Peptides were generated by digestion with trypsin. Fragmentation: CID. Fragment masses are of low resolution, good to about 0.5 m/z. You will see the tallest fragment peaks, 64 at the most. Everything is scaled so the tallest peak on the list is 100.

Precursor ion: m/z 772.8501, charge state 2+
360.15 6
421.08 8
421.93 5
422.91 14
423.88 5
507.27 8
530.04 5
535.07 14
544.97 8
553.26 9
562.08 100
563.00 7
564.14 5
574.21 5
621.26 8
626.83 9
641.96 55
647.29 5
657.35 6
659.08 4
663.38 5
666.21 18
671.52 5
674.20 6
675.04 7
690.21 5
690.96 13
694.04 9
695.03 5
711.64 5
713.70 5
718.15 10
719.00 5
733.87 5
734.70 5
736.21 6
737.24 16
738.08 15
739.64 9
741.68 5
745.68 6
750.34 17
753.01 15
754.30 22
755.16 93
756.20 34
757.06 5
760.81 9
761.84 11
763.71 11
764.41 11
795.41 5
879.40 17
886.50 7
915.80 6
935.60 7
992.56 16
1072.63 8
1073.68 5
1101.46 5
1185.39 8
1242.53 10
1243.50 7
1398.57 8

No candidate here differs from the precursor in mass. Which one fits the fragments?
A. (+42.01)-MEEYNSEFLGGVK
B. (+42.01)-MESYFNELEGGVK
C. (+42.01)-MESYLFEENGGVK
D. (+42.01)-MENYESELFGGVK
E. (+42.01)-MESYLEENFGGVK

Option E. Per candidate, the matched b and y ions number 5 for A, 7 for B, 8 for C, 5 for D and 12 for E.

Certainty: high, 99%
Ions assigned:
ion	m/z
y4	360.15
y5	507.27
b4-H2O	535.07
b4	553.26
y6	621.26
b5	666.21
y7	750.34
parent-H2O++	763.71
b6	795.41
y8	879.40
y9	992.56
b9	1185.39
y11 or b10	1242.53
b12	1398.57